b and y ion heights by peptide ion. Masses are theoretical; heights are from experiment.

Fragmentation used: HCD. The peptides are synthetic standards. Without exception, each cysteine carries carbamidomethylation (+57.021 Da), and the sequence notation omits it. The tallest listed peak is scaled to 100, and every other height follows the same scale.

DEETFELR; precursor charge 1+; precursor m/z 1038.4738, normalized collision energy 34
pic 175.119 intensité 81 = y_1
pic 245.077 intensité 27 = b_2
pic 288.203 intensité 100 = y_2
pic 374.119 intensité 29 = b_3
pic 417.246 intensité 7 = y_3
pic 475.167 intensité 35 = b_4
pic 564.314 intensité 10 = y_4
pic 622.235 intensité 10 = b_5
pic 665.362 intensité 50 = y_5
pic 751.278 intensité 13 = b_6
pic 794.404 intensité 33 = y_6
pic 864.362 intensité 2 = b_7
pic 923.447 intensité 95 = y_7

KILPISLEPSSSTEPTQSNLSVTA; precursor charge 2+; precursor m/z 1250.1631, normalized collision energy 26
pic 191.103 intensité 7 = y_2
pic 242.186 intensité 2 = b_2
pic 290.171 intensité 2 = y_3
pic 355.270 intensité 31 = b_3
pic 377.203 intensité 3 = y_4
pic 490.287 intensité 5 = y_5
pic 565.407 intensité 21 = b_5
pic 604.330 intensité 4 = y_6
pic 652.439 intensité 6 = b_6
pic 691.362 intensité 5 = y_7
pic 765.523 intensité 25 = b_7
pic 819.421 intensité 4 = y_8
pic 894.566 intensité 100 = b_8
pic 904.986 intensité 8 = b_17^2+
pic 948.502 intensité 9 = b_18^2+
pic 1005.523 intensité 19 = b_19^2+
pic 1017.521 intensité 56 = y_10
pic 1062.065 intensité 65 = b_20^2+
pic 1078.651 intensité 6 = b_10
pic 1105.581 intensité 21 = b_21^2+
pic 1155.115 intensité 20 = b_22^2+
pic 1165.683 intensité 9 = b_11
pic 1205.639 intensité 13 = b_23^2+
pic 1247.611 intensité 2 = y_12
pic 1252.715 intensité 5 = b_12
pic 1334.643 intensité 2 = y_13
pic 1353.762 intensité 5 = b_13
pic 1482.805 intensité 26 = b_14
pic 1605.760 intensité 2 = y_16

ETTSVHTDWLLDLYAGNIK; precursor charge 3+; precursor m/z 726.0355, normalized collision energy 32
pic 147.113 intensité 8 = y_1
pic 231.098 intensité 5 = b_2
pic 260.197 intensité 8 = y_2
pic 333.184 intensité 2 = y_6^2+
pic 374.240 intensité 8 = y_3
pic 431.261 intensité 39 = y_4
pic 502.298 intensité 62 = y_5
pic 529.233 intensité 4 = b_9^2+
pic 585.775 intensité 6 = b_10^2+
pic 642.317 intensité 2 = b_11^2+
pic 655.305 intensité 5 = b_6
pic 665.362 intensité 100 = y_6
pic 699.830 intensité 7 = b_12^2+
pic 756.352 intensité 5 = b_7
pic 778.446 intensité 44 = y_7
pic 829.930 intensité 2 = y_14^2+
pic 871.379 intensité 18 = b_8
pic 893.473 intensité 94 = y_8
pic 973.505 intensité 6 = y_17^2+
pic 1006.557 intensité 44 = y_9
pic 1057.458 intensité 32 = b_9
pic 1170.543 intensité 27 = b_10
pic 1398.654 intensité 8 = b_12

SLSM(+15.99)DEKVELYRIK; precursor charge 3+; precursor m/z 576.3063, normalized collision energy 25
pic 147.113 intensité 3 = y_1
pic 201.123 intensité 22 = b_2
pic 288.155 intensité 2 = b_3
pic 346.726 intensité 2 = y_5^2+
pic 411.248 intensité 1 = y_6^2+
pic 460.782 intensité 2 = y_7^2+
pic 518.237 intensité 2 = b_9^2+
pic 524.829 intensité 2 = y_8^2+
pic 579.361 intensité 6 = y_4
pic 589.351 intensité 5 = y_9^2+
pic 646.864 intensité 7 = y_10^2+
pic 692.445 intensité 6 = y_5
pic 720.382 intensité 9 = y_11^2+
pic 763.898 intensité 100 = y_12^2+
pic 820.440 intensité 2 = y_13^2+
pic 821.488 intensité 5 = y_6
pic 920.556 intensité 2 = y_7
pic 1035.466 intensité 1 = b_9

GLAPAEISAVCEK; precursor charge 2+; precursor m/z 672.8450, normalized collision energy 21
pic 171.113 intensité 7 = b_2
pic 242.150 intensité 9 = b_3
pic 410.240 intensité 1 = b_5
pic 436.186 intensité 3 = y_3
pic 535.254 intensité 2 = y_4
pic 539.282 intensité 3 = b_6
pic 552.274 intensité 100 = y_10^2+
pic 587.792 intensité 25 = y_11^2+
pic 606.292 intensité 2 = y_5
pic 652.366 intensité 3 = b_7
pic 693.324 intensité 7 = y_6
pic 739.398 intensité 1 = b_8
pic 806.408 intensité 5 = y_7
pic 909.504 intensité 1 = b_10
pic 935.450 intensité 3 = y_8
pic 1006.487 intensité 2 = y_9
pic 1103.540 intensité 15 = y_10
pic 1174.577 intensité 1 = y_11

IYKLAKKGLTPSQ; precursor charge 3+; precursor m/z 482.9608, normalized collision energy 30
pic 147.076 intensité 100 = y_1
pic 234.108 intensité 18 = y_2
pic 277.155 intensité 15 = b_2
pic 331.161 intensité 25 = y_3
pic 405.250 intensité 13 = b_3
pic 432.209 intensité 7 = y_4
pic 508.337 intensité 6 = b_9^2+
pic 518.334 intensité 13 = b_4
pic 558.861 intensité 35 = b_10^2+
pic 585.864 intensité 23 = y_11^2+
pic 589.371 intensité 5 = b_5
pic 607.387 intensité 8 = b_11^2+
pic 650.903 intensité 40 = b_12^2+
pic 667.396 intensité 24 = y_12^2+
pic 730.409 intensité 4 = y_7
pic 902.582 intensité 3 = b_8
pic 1042.625 intensité 4 = y_10
pic 1116.714 intensité 3 = b_10

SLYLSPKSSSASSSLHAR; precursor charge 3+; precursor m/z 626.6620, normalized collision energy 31
pic 175.119 intensité 14 = y_1
pic 192.111 intensité 4 = y_3^2+
pic 201.123 intensité 61 = b_2
pic 246.156 intensité 13 = y_2
pic 248.653 intensité 3 = y_4^2+
pic 292.169 intensité 8 = y_5^2+
pic 335.685 intensité 10 = y_6^2+
pic 364.187 intensité 50 = b_3
pic 379.201 intensité 13 = y_7^2+
pic 383.215 intensité 30 = y_3
pic 477.271 intensité 4 = b_4
pic 496.299 intensité 20 = y_4
pic 545.268 intensité 8 = y_11^2+
pic 564.303 intensité 4 = b_5
pic 583.331 intensité 28 = y_5
pic 609.315 intensité 23 = y_12^2+
pic 657.842 intensité 100 = y_13^2+
pic 670.363 intensité 33 = y_6
pic 701.358 intensité 84 = y_14^2+
pic 757.395 intensité 43 = y_7
pic 757.900 intensité 47 = y_15^2+
pic 828.432 intensité 19 = y_8
pic 839.431 intensité 82 = y_16^2+
pic 915.464 intensité 15 = y_9
pic 1002.496 intensité 19 = y_10
pic 1089.528 intensité 36 = y_11
pic 1217.623 intensité 3 = y_12
pic 1314.676 intensité 4 = y_13

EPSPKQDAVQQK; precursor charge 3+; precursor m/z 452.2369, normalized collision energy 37
pic 147.113 intensité 46 = y_1
pic 202.119 intensité 12 = y_3^2+
pic 227.103 intensité 2 = b_2
pic 251.653 intensité 7 = y_4^2+
pic 275.171 intensité 64 = y_2
pic 403.230 intensité 46 = y_3
pic 472.762 intensité 15 = y_8^2+
pic 502.298 intensité 100 = y_4
pic 521.288 intensité 41 = y_9^2+
pic 564.804 intensité 10 = y_10^2+
pic 573.336 intensité 36 = y_5
pic 688.362 intensité 29 = y_6
pic 782.368 intensité 7 = b_7
pic 816.421 intensité 17 = y_7
pic 944.516 intensité 7 = y_8

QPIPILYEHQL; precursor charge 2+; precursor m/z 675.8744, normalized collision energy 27
pic 132.102 intensité 3 = y_1
pic 226.119 intensité 5 = b_2
pic 260.160 intensité 11 = y_2
pic 339.203 intensité 34 = b_3
pic 397.219 intensité 19 = y_3
pic 506.777 intensité 100 = y_8^2+
pic 526.262 intensité 14 = y_4
pic 546.298 intensité 8 = b_9^2+
pic 563.319 intensité 13 = y_9^2+
pic 610.327 intensité 13 = b_10^2+
pic 689.325 intensité 39 = y_5
pic 802.409 intensité 64 = y_6
pic 915.493 intensité 12 = y_7
pic 1012.546 intensité 86 = y_8
pic 1091.588 intensité 3 = b_9
pic 1125.630 intensité 13 = y_9

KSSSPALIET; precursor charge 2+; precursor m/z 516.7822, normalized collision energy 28
pic 120.066 intensité 47 = y_1
pic 249.108 intensité 22 = y_2
pic 336.190 intensité 11 = b_7^2+
pic 362.192 intensité 6 = y_3
pic 390.198 intensité 5 = b_4
pic 392.732 intensité 7 = b_8^2+
pic 457.253 intensité 3 = b_9^2+
pic 475.276 intensité 2 = y_4
pic 558.288 intensité 21 = b_6
pic 643.366 intensité 8 = y_6
pic 671.372 intensité 94 = b_7
pic 784.456 intensité 100 = b_8
pic 913.499 intensité 40 = b_9